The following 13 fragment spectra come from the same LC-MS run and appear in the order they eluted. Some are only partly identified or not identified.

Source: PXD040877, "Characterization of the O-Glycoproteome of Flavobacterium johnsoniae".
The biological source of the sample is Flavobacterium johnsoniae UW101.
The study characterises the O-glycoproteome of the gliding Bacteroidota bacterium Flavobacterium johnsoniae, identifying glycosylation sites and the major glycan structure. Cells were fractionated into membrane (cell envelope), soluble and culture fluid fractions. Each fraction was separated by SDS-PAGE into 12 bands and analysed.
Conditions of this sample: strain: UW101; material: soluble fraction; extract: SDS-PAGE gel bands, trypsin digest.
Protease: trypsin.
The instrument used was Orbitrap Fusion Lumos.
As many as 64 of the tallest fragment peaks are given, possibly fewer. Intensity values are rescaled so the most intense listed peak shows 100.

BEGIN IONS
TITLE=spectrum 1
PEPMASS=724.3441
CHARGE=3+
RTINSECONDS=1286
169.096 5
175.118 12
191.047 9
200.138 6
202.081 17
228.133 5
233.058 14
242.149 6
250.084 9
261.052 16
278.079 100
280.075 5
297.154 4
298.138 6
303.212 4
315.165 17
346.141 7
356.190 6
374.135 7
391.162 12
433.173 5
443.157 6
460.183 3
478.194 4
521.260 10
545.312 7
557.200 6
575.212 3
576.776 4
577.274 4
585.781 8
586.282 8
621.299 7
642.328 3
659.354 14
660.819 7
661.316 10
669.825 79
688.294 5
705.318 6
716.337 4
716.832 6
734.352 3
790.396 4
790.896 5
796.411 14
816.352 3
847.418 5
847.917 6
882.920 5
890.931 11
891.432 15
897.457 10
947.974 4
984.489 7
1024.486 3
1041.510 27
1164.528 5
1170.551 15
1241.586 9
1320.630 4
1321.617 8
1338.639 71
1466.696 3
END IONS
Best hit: M[Dioxidation]NLSNLQPAEGSTHNQNKR
How sure: 0.85
Formula: C86H143N31O33S
Identified fragments: 169.10 internal PA | 175.12 y1 | 200.14 internal NL-CO | 202.08 internal SN | 228.13 internal NL | 242.15 internal LQ | 250.08 a2 | 261.05 b2-NH3 | 278.08 b2 | 297.15 internal QPA | 298.14 internal PAE | 303.21 y2 | 315.17 internal NLS | 356.19 internal NLQ | 374.14 b3-NH3 | 391.16 b3 | 460.18 b4-H2O | 478.19 b4 | 521.26 y9(2+) | 545.31 y4 | 575.21 b5-NH3 | 576.78 y10-H2O(2+) | 577.27 y10-H2O(2+) 13C | 585.78 y10(2+) | 586.28 y10(2+) 13C | 621.30 y11(2+) | 642.33 y5-NH3 | 659.35 y5 | 660.82 y12-H2O(2+) | 661.32 y12-NH3(2+) | 669.83 y12(2+) | 688.29 b6-NH3 | 705.32 b6 | 790.40 y14(2+) | 790.90 y14(2+) 13C | 796.41 y6 | 816.35 b7-NH3 | 847.42 y15(2+) | 847.92 y15(2+) 13C | 890.93 y16(2+) | 891.43 y16(2+) 13C | 897.46 y7 | 984.49 y8 | 1024.49 y9-NH3 | 1041.51 y9 | 1170.55 y10 | 1241.59 y11 | 1320.63 y12-H2O | 1321.62 y12-NH3 | 1338.64 y12 | 1466.70 y13

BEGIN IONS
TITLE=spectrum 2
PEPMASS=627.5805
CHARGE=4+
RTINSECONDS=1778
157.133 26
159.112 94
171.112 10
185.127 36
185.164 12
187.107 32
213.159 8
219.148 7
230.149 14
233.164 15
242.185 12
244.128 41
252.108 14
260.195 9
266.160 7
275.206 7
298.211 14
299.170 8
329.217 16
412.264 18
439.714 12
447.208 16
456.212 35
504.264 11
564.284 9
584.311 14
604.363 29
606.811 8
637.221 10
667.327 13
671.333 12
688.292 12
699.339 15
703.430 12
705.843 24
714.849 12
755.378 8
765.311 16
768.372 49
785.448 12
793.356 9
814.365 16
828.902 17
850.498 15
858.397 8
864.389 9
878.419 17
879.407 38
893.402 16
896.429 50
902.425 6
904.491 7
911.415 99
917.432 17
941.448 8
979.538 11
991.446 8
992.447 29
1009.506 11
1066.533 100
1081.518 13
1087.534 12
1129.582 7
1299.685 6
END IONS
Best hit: HNLQAVQLHGNESVEFVSELKK via the M+1 peak
How sure: 0.99
Formula: C110H176N32O35
Identified fragments: 252.11 b2 | 275.21 y2 | 564.28 b5 | 604.36 y5 | 606.81 b11(2+) | 671.33 b12(2+) | 703.43 y6 | 705.84 b13-H2O(2+) | 714.85 b13(2+) | 755.38 b14-H2O(2+) | 828.90 b15(2+) | 850.50 y7 | 904.49 b8 | 979.54 y8

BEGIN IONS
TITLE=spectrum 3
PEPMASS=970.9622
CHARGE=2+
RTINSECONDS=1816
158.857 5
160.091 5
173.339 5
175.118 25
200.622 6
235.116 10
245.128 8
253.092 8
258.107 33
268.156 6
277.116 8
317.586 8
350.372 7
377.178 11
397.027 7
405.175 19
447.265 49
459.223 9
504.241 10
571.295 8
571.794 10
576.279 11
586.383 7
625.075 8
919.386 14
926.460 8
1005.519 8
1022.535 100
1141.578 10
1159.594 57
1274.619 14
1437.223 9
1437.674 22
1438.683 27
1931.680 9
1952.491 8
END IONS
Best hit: AGEFVYDHPFLW[Dioxidation]GSKR
How sure: 0.85
Formula: C91H125N23O25
Identified fragments: 175.12 y1 | 235.12 internal HP | 245.13 internal PF | 253.09 internal DH | 258.11 b3 | 277.12 internal EF | 377.18 a4 | 405.18 b4 | 447.27 y4 | 504.24 b5 | 571.30 y9-H2O(2+) | 571.79 y9-H2O(2+) 13C | 576.28 internal PFLW[Dioxidation] | 919.39 b8 | 1022.54 y8 | 1141.58 y9-H2O | 1159.59 y9 | 1274.62 y10 | 1437.67 y11 | 1438.68 y11 13C

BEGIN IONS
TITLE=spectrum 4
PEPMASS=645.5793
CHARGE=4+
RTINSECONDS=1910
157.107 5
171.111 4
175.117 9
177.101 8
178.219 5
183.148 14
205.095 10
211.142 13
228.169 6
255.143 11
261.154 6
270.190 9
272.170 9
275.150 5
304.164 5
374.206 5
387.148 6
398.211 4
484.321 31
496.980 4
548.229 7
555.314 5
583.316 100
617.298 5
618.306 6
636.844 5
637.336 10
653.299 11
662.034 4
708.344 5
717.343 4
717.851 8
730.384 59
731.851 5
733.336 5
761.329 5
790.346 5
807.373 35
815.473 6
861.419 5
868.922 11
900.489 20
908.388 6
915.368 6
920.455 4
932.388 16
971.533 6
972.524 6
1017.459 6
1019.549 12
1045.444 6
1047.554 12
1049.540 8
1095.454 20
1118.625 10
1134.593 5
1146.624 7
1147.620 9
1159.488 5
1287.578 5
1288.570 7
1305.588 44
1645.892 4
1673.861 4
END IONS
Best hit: RIPTDFIGFVKPLYGNED[Dehydrated]HHNK
How sure: 0.55
Next best: RIPTDFIGFVKPLYGNE[Dehydrated]DHHNK (0.30)
Identified fragments, assuming the first: 171.11 internal IG | 175.12 b3-H2O(2+) | 177.10 internal GF-CO | 183.15 internal IP-CO | 205.10 internal GF | 211.14 internal IP | 228.17 internal VK | 261.15 y2 | 270.19 b2 | 304.16 internal GFV | 374.21 internal PLY | 398.21 y3 | 548.23 y9(2+) | 583.32 b5 | 653.30 y11(2+) | 708.34 y12-H2O(2+) | 717.34 y12(2+) | 730.38 b6 | 761.33 y6 | 868.92 y15(2+) | 900.49 b8 | 915.37 y8-NH3 | 932.39 y8 | 1047.55 b9 | 1095.45 y9 | 1118.63 a10 | 1146.62 b10 | 1147.62 b10 13C | 1287.58 y11-H2O | 1288.57 y11-NH3 | 1305.59 y11

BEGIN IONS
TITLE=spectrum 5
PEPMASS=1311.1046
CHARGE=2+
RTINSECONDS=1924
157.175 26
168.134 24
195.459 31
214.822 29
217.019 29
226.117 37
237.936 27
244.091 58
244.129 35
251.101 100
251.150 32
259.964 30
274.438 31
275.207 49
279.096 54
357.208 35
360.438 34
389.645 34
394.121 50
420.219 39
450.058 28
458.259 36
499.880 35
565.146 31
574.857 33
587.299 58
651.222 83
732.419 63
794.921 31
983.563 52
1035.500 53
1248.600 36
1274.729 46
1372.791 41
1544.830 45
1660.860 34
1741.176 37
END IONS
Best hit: DYDQEYFDGDVKYHLGLTADKK via the M+1 peak
How sure: 0.90
Formula: C118H170N28O40
Identified fragments: 251.10 a2 | 275.21 y2 | 279.10 b2 | 394.12 b3 | 651.22 b5 | 732.42 y7 | 1372.79 y12 | 1544.83 y14

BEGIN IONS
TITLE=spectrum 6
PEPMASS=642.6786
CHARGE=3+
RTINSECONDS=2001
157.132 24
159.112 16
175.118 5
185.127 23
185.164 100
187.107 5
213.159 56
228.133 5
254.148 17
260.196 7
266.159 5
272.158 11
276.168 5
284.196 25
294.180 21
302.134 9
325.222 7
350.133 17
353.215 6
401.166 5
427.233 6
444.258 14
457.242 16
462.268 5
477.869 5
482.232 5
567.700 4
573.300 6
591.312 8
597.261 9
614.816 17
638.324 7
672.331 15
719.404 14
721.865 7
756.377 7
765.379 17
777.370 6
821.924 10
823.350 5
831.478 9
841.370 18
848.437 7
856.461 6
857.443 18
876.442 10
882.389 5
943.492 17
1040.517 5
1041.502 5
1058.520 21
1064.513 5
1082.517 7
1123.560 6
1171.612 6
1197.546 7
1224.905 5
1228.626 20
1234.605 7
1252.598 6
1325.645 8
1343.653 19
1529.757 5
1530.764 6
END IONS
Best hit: VIALSVDGLDSHKEW[Oxidation]IK
How sure: 0.90
Formula: C87H140N22O27
Identified fragments: 157.13 internal IA-CO | 159.11 internal SV-CO | 185.13 internal IA | 185.16 a2 | 187.11 internal SV | 213.16 b2 | 254.15 internal ALS-H2O | 260.20 y2 | 266.16 internal HK | 272.16 internal ALS | 284.20 b3 | 302.13 internal SVD | 401.17 internal DGLD | 444.26 y3-H2O | 462.27 y3 | 482.23 internal SHKE | 573.30 y4-H2O | 591.31 y4 | 614.82 y10(2+) | 672.33 y11(2+) | 719.40 y5 | 721.87 y12(2+) | 756.38 y13-H2O(2+) | 765.38 y13(2+) | 821.92 y14(2+) | 848.44 y15-H2O(2+) | 856.46 y6 | 857.44 y15(2+) | 943.49 y7 | 1040.52 y8-H2O | 1041.50 y8-NH3 | 1058.52 y8 | 1171.61 y9 | 1228.63 y10 | 1325.65 y11-H2O | 1343.65 y11 | 1529.76 y13 | 1530.76 y13 13C

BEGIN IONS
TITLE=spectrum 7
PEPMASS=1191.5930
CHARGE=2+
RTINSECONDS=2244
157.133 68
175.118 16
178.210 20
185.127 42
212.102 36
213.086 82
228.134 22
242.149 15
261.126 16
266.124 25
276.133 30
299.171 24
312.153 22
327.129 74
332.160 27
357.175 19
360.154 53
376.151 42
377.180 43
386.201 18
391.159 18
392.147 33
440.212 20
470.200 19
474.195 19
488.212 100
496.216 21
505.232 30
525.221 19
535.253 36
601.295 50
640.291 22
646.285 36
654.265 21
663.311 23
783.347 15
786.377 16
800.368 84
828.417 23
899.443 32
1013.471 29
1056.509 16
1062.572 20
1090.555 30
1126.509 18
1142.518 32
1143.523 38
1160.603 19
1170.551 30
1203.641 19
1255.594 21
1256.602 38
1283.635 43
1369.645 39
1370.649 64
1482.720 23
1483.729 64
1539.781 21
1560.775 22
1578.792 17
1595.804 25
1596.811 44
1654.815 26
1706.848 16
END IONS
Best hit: AINPDFQLLNIENVHQMQEK via the M+1 peak
How sure: 0.99
Formula: C104H165N29O33S
Identified fragments: 157.13 a2 | 185.13 b2 | 299.17 b3 | 327.13 internal NPD | 357.18 internal NIE | 360.15 internal PDF | 386.20 y3-H2O | 391.16 internal DFQ | 440.21 internal INPD | 474.20 internal NPDF | 488.21 internal PDFQ | 525.22 internal HQMQ | 535.25 y4 | 601.30 internal PDFQL | 646.29 y5-NH3 | 663.31 y5 | 783.35 y6-NH3 | 786.38 b7 | 800.37 y6 | 899.44 y7 | 1013.47 y8 | 1142.52 y9 | 1143.52 y9 13C | 1255.59 y10 | 1256.60 y10 13C | 1369.65 y11 | 1370.65 y11 13C | 1482.72 y12 | 1483.73 y12 13C | 1578.79 y13-NH3 | 1595.80 y13 | 1596.81 y13 13C | 1706.85 y14-NH3

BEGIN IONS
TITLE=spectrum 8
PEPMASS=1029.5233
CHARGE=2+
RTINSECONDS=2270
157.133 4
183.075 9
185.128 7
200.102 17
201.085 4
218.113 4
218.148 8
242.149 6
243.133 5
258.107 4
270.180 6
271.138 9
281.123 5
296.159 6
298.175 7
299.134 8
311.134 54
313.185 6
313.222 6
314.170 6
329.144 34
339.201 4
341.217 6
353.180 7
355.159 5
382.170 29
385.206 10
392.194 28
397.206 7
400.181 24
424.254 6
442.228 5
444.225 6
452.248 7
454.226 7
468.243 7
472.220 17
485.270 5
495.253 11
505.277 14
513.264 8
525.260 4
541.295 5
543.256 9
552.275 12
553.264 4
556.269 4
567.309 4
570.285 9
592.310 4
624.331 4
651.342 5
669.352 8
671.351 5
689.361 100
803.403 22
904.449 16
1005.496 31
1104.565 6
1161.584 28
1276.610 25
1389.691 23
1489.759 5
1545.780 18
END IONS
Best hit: unknown

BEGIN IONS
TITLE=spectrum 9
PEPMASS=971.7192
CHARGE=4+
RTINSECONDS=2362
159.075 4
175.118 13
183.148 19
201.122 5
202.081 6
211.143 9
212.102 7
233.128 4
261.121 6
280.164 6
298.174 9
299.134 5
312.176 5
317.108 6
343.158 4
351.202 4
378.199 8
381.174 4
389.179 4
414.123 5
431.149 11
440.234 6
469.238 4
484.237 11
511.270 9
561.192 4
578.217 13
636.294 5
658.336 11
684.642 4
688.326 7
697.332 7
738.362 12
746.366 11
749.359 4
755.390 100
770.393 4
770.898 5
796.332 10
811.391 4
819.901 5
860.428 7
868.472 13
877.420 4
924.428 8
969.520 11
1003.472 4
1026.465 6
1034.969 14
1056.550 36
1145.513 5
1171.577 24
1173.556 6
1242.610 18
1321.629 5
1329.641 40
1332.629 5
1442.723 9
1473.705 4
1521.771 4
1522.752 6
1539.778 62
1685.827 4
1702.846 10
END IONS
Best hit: [Acetyl]-KFM[Oxidation]AEMKPNSVAVFNSNDIYPISADSTLPFAQHR
How sure: 0.45
Next best: [Acetyl]-KFMAEM[Oxidation]KPNSVAVFNSNDIYPISADSTLPFAQHR (0.45)
Identified fragments, assuming the first: 159.08 internal SA | 175.12 y1 | 183.15 internal PI-CO | 201.12 internal IS | 202.08 internal NS | 211.14 internal PI | 212.10 internal PN | 233.13 internal YP-CO | 261.12 internal YP | 280.16 internal PIS-H2O | 298.17 internal PIS | 299.13 internal PNS | 312.18 y2 | 317.11 internal SND | 343.16 internal NDI | 378.20 y6(2+) | 389.18 internal EMK | 431.15 internal NSND | 440.23 y3 | 469.24 internal PNSVA | 484.24 internal PISAD | 511.27 y4 | 658.34 y5 | 738.36 y6-NH3 | 746.37 b13(2+) | 749.36 y20(3+) | 755.39 y6 | 770.39 y14(2+) | 770.90 y14(2+) 13C | 796.33 b6 | 811.39 b14-NH3(2+) | 819.90 b14(2+) | 860.43 b7-CH4SO | 868.47 y7 | 924.43 b7 | 969.52 y8 | 1003.47 b8-H2O | 1026.47 b18-NH3(2+) | 1034.97 b18(2+) | 1056.55 y9 | 1171.58 y10 | 1242.61 y11 | 1321.63 b11 | 1329.64 y12 | 1442.72 y13 | 1473.71 b13-H2O | 1521.77 y14-H2O | 1522.75 y14-NH3 | 1539.78 y14 | 1685.83 y15-NH3 | 1702.85 y15

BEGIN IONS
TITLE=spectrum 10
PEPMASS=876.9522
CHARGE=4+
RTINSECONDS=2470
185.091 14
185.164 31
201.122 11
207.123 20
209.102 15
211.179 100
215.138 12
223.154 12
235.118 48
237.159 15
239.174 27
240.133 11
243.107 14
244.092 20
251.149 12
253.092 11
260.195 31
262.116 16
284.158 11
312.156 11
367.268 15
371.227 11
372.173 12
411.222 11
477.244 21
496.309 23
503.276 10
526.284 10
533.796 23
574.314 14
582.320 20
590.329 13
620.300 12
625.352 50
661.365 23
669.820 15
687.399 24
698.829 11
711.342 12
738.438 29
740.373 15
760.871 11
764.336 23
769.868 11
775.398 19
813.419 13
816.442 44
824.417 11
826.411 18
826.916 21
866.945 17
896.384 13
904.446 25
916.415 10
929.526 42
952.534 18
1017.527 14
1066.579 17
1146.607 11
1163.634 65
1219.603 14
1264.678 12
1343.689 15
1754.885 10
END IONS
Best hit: [Delta:H(2)C(2)]-IVKEEIVDQFDHATVFNQTTPHIELANELK
How sure: 0.90
Identified fragments: 201.12 internal TV | 207.12 internal PH-CO | 209.10 internal HA | 211.18 a2 | 223.15 internal HI-CO | 235.12 internal PH | 239.17 b2 | 243.11 internal NQ | 244.09 internal DQ | 251.15 internal HI | 253.09 internal DH | 260.20 y2 | 262.12 internal FN | 367.27 b3 | 371.23 y3-H2O | 372.17 internal EEI | 477.24 internal PHIE | 496.31 b4 | 503.28 y4 | 533.80 y9(2+) | 574.31 y5 | 582.32 y10(2+) | 590.33 internal PHIEL | 625.35 b5 | 661.37 internal PHIELA | 687.40 y6 | 738.44 b6 | 740.37 b12(2+) | 816.44 y7 | 826.41 b14(2+) | 826.92 b14(2+) 13C | 866.95 b15-H2O(2+) | 929.53 y8 | 952.53 b8 | 1066.58 y9 | 1146.61 y10-NH3 | 1163.63 y10 | 1264.68 y11 | 1754.89 y15

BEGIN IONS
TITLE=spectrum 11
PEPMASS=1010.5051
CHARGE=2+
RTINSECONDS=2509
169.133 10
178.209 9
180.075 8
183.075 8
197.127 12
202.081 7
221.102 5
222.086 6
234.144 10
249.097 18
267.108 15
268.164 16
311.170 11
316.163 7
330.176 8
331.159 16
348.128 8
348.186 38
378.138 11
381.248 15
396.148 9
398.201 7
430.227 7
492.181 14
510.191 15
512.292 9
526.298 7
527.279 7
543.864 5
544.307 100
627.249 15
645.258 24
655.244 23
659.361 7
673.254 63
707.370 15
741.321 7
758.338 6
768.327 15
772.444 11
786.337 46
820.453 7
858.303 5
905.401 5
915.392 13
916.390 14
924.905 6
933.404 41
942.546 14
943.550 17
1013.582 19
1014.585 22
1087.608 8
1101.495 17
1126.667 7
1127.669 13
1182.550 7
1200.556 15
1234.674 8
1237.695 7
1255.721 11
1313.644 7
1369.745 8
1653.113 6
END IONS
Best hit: [Acetyl]-HSENYIFPAVLYPVNSK
How sure: 0.90
Formula: C95H138N22O27
Identified fragments: 169.13 internal PV-CO | 180.08 b1 | 197.13 internal PV | 202.08 internal NS | 234.14 y2 | 249.10 b2-H2O | 267.11 b2 | 268.16 internal PAV | 311.17 internal PVN | 316.16 internal FPA | 330.18 y3-H2O | 331.16 y3-NH3 | 348.19 y3 | 378.14 b3-H2O | 381.25 internal PAVL | 396.15 b3 | 398.20 internal PVNS | 430.23 y4-NH3 | 492.18 b4-H2O | 510.19 b4 | 526.30 y5-H2O | 527.28 y5-NH3 | 544.31 y5 | 645.26 a5 | 655.24 b5-H2O | 673.25 b5 | 707.37 y6 | 758.34 a6 | 768.33 b6-H2O | 786.34 b6 | 820.45 y7 | 915.39 b7-H2O | 916.39 b7-H2O 13C | 933.40 b7 | 1087.61 y10 | 1101.50 b9 | 1182.55 b10-H2O | 1200.56 b10 | 1234.67 y11 | 1313.64 b11

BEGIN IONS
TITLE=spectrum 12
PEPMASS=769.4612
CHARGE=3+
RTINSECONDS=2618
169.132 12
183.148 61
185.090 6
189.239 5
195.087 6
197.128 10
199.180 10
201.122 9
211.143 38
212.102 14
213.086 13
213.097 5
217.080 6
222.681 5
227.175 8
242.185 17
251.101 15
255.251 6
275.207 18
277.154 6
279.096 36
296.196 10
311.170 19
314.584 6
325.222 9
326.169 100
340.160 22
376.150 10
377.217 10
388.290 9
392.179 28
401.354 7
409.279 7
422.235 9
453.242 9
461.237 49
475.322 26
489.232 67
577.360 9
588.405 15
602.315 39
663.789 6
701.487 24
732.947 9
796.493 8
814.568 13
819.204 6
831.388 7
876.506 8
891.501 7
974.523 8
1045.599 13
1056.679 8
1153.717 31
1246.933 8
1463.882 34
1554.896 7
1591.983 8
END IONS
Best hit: [Delta:H(2)C(2)]-IADYLIKPVNPNQILLSLKK
How sure: 0.90
Identified fragments: 169.13 internal PV-CO | 183.15 a2 | 197.13 internal PV | 199.18 internal LI-CO | 201.12 internal LS | 211.14 b2 | 212.10 internal NP | 227.18 internal LI | 242.19 internal IK | 251.10 internal DY-CO | 275.21 y2 | 277.15 internal YL | 279.10 internal DY | 311.17 internal PVN | 325.22 internal KPV | 326.17 b3 | 340.16 internal PNQ | 388.29 y3 | 392.18 internal DYL | 453.24 internal PNQI | 461.24 a4 | 475.32 y4 | 489.23 b4 | 577.36 y10(2+) | 588.41 y5 | 602.32 b5 | 701.49 y6 | 796.49 y14(2+) | 814.57 y7 | 1056.68 y9 | 1153.72 y10 | 1463.88 y13 | 1591.98 y14

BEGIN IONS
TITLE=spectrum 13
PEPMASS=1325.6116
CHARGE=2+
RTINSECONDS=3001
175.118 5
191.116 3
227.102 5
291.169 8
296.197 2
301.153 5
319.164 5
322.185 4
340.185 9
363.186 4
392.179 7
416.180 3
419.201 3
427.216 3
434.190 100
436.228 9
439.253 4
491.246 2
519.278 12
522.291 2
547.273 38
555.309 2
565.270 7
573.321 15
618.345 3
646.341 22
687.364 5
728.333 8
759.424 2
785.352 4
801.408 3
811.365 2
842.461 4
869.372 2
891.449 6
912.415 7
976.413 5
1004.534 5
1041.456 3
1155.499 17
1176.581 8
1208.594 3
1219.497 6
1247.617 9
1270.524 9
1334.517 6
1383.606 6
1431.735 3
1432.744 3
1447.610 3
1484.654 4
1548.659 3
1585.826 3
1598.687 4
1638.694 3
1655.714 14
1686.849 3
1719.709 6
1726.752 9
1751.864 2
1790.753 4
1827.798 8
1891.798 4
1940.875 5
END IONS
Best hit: [Acetyl]-LYDIVLTAGNTIDNETM[Oxidation]YENFR
How sure: 0.90
Formula: C116H176N28O41S
Identified fragments: 175.12 y1 | 291.17 a2 | 301.15 b2-H2O | 319.16 b2 | 322.19 y2 | 392.18 internal YDI | 416.18 b3-H2O | 419.20 y3-NH3 | 434.19 b3 | 436.23 y3 | 491.25 internal YDIV | 519.28 a4 | 547.27 b4 | 565.27 y4 | 618.35 a5 | 646.34 b5 | 728.33 y5 | 759.42 b6 | 811.37 y6-CH4SO | 842.46 b7-H2O | 912.42 y7-CH4SO | 976.41 y7 | 1041.46 y8-CH4SO | 1155.50 y9-CH4SO | 1219.50 y9 | 1270.52 y10-CH4SO | 1334.52 y10 | 1383.61 y11-CH4SO | 1431.74 b13 | 1432.74 b13 13C | 1447.61 y11 | 1484.65 y12-CH4SO | 1548.66 y12 | 1655.71 y14-CH4SO | 1719.71 y14 | 1726.75 y15-CH4SO | 1790.75 y15 | 1827.80 y16-CH4SO | 1891.80 y16 | 1940.88 y17-CH4SO